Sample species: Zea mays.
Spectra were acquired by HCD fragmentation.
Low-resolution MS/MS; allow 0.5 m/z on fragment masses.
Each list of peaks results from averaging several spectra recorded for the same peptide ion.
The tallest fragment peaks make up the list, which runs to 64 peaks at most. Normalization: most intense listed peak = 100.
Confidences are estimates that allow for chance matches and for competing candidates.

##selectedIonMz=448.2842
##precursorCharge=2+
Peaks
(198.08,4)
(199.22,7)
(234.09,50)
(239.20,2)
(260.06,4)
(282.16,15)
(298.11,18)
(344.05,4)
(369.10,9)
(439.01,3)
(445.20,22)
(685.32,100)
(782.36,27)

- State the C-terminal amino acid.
  Residue: lysine (K).

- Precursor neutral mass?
  Using (m/z − 1.00728) × 2, the mass is 894.554 Da.

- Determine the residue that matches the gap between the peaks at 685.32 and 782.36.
  The residue matching the gap of 97.04 is proline (P), residue mass 97.05.

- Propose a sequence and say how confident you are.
  #1 LPAVAPLSK (99%)

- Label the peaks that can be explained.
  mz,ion
234.09,y2
282.16,b3
685.32,y7
782.36,y8

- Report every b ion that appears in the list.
  b3.

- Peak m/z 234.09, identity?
  Identity of m/z 234.09: y2 - the last 2 residues (SK), charge 1+.